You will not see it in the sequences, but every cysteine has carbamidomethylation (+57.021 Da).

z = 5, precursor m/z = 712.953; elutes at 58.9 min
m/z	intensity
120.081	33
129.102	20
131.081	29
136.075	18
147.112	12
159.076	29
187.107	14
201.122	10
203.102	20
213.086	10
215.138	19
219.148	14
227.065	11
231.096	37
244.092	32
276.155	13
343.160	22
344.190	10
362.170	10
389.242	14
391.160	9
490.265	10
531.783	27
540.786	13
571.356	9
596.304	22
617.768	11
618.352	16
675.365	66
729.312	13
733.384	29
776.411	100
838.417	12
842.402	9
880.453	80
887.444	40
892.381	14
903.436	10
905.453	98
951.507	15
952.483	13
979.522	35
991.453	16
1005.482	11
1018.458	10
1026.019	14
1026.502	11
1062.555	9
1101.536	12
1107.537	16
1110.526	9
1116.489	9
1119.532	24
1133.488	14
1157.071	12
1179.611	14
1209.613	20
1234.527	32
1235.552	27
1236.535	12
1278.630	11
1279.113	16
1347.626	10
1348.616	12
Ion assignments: 776.411 (y_7), 905.453 (y_8), 880.453 (b_8), 675.365 (y_6), 887.444 (y_8-18), 231.096 (TE internal), 979.522 (b_9), 120.081 (imm. F), 244.092 (QD internal), 159.076 (b_2), 131.081 (a_2), 733.384 (b_7), 531.783 (b_10-18^2+), 343.160 (VQD internal), 596.304 (b_11-18^2+), 129.102 (y_1-18), 1209.613 (b_11), 203.102 (TE-28 internal), 215.138 (IT internal), 136.075 (imm. Y), 1107.537 (b_19^2+), 389.242 (y_3), 540.786 (b_10^2+), 276.155 (y_2), 1101.536 (y_10-18), 147.112 (y_1), 1157.071 (b_20^2+), 213.086 (TE-18 internal), 490.265 (b_9^2+), 201.122 (VT internal), 1062.555 (b_10-18), 391.160 (b_4-18), 1110.526 (y_19-18^2+)
Interpretation: SASYKPVFVTEITDDLHFYVQDVETGTQLEK selected as M+1, 90%
Modified residues: none | Calculated monoisotopic mass: 3558.7406 Da | Explained intensity: 69% | Bond coverage: 14 of 30 | Measured neutral mass: 3559.729 Da (M+1 peak) | Order not fixed by the main ion series: S1-A2, S3-V7, I12-Y19, Q21-V23, G26-Q28

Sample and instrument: Sample from Homo sapiens. The protein sample was treated with trypsin for digestion. Which fragmentation method? HCD.